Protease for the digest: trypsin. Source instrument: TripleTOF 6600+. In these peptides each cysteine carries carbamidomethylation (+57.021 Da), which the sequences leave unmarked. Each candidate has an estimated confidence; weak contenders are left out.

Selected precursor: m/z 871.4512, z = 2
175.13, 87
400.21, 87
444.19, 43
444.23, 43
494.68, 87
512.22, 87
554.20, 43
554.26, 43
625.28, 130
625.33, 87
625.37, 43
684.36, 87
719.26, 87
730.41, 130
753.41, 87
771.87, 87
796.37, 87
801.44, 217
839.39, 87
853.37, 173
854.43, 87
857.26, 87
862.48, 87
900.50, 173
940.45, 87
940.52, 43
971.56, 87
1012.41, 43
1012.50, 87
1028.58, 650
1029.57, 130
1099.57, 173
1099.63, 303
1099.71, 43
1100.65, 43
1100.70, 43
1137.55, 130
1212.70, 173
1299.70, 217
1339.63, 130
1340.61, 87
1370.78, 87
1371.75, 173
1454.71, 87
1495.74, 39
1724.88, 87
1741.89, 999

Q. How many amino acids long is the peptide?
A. Peptide length = 17 residues.

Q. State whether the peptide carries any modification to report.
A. No, there is none to report.

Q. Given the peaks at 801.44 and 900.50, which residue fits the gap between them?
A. The gap is 99.06, which matches valine (V), residue mass 99.07.

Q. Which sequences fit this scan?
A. NQEASIAGAVAAAHYIR
Reliability: very high, 99%

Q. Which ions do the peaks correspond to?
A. 1028.58 is y(10)+; 801.44 is y(7)+; 1299.70 is y(13)+; 900.50 is y(8)+; 1212.70 is y(12)+; 625.28 is b(6)-H2O+; 730.41 is y(6)+; 1137.55 is b(13)-NH3+; 512.22 is b(5)-H2O+; 971.56 is y(9)+; 1012.50 is b(11)+; 1370.78 is y(14)+; 1454.71 is b(15)+

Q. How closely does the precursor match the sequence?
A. Taking 871.4526 as the calculated m/z, the error equals -1.7 ppm.

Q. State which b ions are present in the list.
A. b11 and b15.

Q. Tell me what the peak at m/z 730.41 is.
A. The m/z 730.41 peak is y(6)+, meaning the last 6 residues (AAHYIR), charge 1+.